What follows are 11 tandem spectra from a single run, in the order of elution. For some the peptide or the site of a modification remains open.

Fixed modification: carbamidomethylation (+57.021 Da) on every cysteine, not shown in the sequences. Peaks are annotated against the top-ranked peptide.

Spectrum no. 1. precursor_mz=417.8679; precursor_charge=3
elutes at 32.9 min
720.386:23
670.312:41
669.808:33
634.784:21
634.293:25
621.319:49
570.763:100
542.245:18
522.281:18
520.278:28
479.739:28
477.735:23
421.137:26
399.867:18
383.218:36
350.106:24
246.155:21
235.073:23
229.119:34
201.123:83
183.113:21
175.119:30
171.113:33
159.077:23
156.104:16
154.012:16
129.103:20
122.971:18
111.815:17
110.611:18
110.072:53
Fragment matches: nothing assigned
Rank 1: no reliable match

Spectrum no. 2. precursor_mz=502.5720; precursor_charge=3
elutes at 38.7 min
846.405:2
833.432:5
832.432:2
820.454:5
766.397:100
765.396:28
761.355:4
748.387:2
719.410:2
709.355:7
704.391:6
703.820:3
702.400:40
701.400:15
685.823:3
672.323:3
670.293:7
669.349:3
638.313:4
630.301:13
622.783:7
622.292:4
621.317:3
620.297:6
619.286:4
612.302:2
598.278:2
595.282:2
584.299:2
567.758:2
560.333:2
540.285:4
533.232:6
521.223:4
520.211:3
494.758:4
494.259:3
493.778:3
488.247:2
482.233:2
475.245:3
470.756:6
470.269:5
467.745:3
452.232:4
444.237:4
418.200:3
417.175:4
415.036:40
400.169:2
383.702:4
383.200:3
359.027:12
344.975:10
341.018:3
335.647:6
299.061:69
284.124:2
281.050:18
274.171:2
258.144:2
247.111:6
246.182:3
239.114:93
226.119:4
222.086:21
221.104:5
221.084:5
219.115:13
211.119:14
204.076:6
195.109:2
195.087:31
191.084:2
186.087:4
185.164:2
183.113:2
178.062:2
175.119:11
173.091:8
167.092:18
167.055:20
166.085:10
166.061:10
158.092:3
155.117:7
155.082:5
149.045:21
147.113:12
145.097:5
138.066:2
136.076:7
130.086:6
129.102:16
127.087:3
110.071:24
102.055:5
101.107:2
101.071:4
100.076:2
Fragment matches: nothing assigned
Rank 1: no reliable match

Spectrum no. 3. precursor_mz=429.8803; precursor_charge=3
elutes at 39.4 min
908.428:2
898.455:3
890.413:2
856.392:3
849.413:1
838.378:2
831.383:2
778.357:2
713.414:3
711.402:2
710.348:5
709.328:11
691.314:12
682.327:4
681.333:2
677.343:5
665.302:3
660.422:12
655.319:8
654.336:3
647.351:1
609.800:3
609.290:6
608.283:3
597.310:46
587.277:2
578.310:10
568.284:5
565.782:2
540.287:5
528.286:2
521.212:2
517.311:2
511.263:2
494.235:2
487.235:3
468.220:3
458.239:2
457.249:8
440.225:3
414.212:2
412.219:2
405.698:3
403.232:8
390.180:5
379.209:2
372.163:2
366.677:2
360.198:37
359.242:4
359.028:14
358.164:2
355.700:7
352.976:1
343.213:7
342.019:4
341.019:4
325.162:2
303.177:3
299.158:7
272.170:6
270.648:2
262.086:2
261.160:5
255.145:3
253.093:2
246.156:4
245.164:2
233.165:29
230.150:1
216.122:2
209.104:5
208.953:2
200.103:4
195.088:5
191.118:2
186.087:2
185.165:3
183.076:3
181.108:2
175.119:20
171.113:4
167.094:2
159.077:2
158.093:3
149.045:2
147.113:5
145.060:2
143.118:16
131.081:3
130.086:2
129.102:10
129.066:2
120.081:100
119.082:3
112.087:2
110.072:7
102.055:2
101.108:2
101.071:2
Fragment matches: 101.071 is Imm-Q; 110.072 is Imm-H; 112.087 is Imm-R-17; 120.081 is Imm-F; 129.066 is int. AG; 131.081 is int. GT-28; 143.118 is a2; 158.093 is y1-17; 159.077 is int. GT; 171.113 is b2; 175.119 is y1; 181.108 is int. AH-28; 186.087 is int. GQ; 209.104 is int. AH; 216.122 is y4^2+; 253.093 is int. HD; 303.177 is y2; 360.198 is y3; 379.209 is b4; 414.212 is y4-17; 494.235 is b5; 578.310 is y5; 608.283 is b7; 609.290 is b7 M+1; 681.333 is a8; 691.314 is b8-18; 709.328 is b8; 838.378 is b9-18; 856.392 is b9; 890.413 is y9-18; 908.428 is y9
Rank 1: GIAHDGGTFAGQR picked at isotope +1
ID confidence: 90%
Formula: C54H83N19O18
Cleavages seen: 9 of 12

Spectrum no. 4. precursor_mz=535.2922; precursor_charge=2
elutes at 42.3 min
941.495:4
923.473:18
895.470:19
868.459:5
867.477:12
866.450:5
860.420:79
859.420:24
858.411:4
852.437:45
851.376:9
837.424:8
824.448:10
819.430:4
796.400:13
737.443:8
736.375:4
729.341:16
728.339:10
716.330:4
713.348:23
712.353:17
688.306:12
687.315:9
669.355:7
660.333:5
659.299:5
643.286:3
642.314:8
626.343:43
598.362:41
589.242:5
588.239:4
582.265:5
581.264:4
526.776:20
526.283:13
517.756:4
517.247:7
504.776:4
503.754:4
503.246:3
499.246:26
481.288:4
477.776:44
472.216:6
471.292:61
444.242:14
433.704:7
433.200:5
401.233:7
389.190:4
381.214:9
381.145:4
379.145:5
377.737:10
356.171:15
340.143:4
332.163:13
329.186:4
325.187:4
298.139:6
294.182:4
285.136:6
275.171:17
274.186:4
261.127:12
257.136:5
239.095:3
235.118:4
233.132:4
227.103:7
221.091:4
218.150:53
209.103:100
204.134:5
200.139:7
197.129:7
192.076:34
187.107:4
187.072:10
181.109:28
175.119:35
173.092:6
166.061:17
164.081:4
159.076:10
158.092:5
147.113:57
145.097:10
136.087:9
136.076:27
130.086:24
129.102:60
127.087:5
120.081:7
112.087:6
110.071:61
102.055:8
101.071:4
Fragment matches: 102.055 is Imm-E; 112.087 is Imm-R-17; 129.102 is y1-18; 130.086 is y1-17; 147.113 is y1; 200.139 is y2-18; 218.150 is y2; 298.139 is int. APE; 329.186 is y3-18; 401.233 is b3; 444.242 is y4; 526.283 is precursor-18^2+; 526.776 is precursor-17^2+; 626.343 is b6; 669.355 is y7; 824.448 is a8; 852.437 is b8; 895.470 is y9-18; 923.473 is b9
Rank 1: RLMPGAPEAK
ID confidence: 40%
Lower-ranked matches: another sequence or form (60%)

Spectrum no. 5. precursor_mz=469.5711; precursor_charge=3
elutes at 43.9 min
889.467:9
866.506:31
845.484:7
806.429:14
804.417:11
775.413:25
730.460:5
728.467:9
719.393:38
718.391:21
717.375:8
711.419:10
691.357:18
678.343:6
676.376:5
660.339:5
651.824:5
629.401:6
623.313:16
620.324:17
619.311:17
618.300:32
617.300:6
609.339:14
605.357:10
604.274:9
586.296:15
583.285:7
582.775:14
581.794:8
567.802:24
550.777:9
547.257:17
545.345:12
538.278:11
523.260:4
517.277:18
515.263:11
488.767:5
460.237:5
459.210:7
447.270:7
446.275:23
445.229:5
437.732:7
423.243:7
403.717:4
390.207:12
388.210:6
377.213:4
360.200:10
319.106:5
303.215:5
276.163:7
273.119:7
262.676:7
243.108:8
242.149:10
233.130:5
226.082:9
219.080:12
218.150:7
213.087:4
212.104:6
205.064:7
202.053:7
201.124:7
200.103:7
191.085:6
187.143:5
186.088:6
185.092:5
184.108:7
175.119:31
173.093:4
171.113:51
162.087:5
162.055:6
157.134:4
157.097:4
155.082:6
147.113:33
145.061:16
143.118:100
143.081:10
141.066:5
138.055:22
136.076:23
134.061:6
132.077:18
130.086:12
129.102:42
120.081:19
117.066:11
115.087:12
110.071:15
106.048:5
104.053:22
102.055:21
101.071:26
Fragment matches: nothing assigned
Rank 1: unassigned

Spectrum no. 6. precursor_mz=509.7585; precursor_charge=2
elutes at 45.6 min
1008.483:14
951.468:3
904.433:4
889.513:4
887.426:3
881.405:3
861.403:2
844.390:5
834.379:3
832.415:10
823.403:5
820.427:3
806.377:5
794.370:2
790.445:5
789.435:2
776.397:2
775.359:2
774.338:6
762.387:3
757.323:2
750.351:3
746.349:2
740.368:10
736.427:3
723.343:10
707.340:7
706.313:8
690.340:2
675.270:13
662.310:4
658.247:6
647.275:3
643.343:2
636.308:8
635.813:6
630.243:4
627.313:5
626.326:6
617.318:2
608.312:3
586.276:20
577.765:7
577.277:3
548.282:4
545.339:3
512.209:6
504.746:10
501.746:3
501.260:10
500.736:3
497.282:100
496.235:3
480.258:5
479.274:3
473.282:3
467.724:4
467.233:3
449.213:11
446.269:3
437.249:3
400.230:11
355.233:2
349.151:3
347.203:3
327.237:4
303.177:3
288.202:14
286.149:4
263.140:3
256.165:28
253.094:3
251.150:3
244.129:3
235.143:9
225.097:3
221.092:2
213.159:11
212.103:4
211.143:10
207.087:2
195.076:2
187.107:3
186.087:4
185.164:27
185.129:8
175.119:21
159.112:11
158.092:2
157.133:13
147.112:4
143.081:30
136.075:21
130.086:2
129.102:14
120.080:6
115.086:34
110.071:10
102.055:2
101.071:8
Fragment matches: nothing assigned
Rank 1: no confident match

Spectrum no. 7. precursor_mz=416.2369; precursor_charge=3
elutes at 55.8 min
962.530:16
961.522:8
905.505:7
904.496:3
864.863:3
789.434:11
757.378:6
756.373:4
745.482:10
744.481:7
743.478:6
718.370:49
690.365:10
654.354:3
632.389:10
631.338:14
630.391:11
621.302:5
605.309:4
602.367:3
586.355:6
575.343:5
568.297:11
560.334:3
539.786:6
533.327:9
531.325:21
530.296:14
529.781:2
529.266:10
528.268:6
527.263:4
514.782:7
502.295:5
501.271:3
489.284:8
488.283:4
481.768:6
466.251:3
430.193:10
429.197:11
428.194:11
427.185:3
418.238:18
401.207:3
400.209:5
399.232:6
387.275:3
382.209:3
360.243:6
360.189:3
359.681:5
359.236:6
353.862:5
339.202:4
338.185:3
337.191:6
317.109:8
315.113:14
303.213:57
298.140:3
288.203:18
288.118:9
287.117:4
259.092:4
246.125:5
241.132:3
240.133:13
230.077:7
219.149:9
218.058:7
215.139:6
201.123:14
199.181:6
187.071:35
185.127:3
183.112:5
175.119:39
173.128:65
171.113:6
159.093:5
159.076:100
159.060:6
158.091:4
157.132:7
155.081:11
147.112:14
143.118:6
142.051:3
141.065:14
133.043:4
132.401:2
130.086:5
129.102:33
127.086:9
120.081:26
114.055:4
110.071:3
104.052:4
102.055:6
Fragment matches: nothing assigned
Rank 1: unassigned

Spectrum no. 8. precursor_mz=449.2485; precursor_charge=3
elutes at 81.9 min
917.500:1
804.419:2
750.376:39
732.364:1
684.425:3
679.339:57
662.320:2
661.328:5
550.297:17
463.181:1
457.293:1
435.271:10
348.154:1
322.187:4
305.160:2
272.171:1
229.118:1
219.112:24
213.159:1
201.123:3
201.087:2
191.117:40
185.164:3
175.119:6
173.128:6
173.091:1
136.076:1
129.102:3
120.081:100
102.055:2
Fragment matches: 102.055 is Imm-E; 173.128 is a2; 175.119 is y1; 201.123 is b2; 804.419 is y7; 917.500 is y8
Rank 1: TVDILSEIDKGR
ID confidence: 70%
Lower-ranked matches: another sequence or form (30%)
Probable co-eluting peptide: FAEDLFR (2+), giving 219.112 is b2; 322.187 is y2; 348.154 is b3; 435.271 is y3; 463.181 is b4; 550.297 is y4; 679.339 is y5; 750.376 is y6

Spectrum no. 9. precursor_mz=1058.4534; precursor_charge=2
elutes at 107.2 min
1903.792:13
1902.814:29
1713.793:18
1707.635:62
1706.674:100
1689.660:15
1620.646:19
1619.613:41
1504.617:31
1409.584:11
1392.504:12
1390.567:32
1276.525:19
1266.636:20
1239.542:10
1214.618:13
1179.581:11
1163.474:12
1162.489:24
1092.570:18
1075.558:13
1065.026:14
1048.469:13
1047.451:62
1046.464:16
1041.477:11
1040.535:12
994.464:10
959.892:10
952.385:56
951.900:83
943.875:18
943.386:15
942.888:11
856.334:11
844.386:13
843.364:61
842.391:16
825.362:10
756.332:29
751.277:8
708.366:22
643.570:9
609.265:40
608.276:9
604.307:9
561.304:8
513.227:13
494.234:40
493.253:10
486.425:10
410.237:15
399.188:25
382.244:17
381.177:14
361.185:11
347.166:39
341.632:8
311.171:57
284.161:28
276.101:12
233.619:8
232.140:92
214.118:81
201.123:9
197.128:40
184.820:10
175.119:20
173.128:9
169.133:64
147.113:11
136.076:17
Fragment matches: nothing assigned
Rank 1: no reliable match

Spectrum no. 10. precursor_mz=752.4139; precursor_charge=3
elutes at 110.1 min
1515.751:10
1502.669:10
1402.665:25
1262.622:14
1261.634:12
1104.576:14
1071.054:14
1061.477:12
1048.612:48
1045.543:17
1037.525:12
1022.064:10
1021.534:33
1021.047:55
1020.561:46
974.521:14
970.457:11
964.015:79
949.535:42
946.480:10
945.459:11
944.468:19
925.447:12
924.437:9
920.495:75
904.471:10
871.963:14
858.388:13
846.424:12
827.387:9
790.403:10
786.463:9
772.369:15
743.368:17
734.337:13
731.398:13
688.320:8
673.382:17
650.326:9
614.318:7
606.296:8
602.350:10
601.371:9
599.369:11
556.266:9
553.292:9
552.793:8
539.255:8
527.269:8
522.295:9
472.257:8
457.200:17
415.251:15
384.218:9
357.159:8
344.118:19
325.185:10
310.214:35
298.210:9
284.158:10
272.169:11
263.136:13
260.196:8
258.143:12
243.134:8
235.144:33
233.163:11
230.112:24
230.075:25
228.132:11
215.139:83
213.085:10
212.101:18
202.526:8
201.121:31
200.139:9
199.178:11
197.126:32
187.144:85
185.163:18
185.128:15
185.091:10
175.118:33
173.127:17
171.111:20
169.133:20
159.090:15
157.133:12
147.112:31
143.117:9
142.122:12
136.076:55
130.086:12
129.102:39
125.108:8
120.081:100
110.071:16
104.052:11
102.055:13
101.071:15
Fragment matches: nothing assigned
Rank 1: unidentified

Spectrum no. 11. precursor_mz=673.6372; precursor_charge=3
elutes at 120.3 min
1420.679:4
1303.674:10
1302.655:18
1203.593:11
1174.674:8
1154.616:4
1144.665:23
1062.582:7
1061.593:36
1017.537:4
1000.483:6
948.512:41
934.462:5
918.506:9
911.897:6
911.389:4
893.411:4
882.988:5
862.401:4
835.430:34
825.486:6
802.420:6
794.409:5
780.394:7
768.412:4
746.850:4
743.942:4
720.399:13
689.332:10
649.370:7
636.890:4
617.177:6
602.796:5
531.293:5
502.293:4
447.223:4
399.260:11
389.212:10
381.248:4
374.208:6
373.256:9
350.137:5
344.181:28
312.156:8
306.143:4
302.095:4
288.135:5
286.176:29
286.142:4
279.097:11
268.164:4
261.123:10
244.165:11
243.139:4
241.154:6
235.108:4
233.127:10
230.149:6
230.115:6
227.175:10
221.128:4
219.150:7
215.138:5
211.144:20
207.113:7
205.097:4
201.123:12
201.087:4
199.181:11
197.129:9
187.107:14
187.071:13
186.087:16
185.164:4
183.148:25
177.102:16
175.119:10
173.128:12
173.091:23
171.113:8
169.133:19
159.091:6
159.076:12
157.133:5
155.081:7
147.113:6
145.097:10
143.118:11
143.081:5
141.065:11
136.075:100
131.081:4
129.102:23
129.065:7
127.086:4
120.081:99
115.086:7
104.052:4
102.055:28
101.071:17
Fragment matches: nothing assigned
Rank 1: unidentified
A peptide near this m/z would explain some peaks: TAILLDAFLNQK (2+), giving 147.113 is y1; 173.091 is b2; 286.176 is b3; 389.212 is y3; 399.260 is b4; 649.370 is y5; 720.399 is y6; 835.430 is y7; 948.512 is y8; 1061.593 is y9

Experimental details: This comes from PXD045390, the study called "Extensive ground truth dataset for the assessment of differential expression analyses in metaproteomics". The peptides come from proteins digested with trypsin. Run on Orbitrap Exploris 480, fragmented with HCD.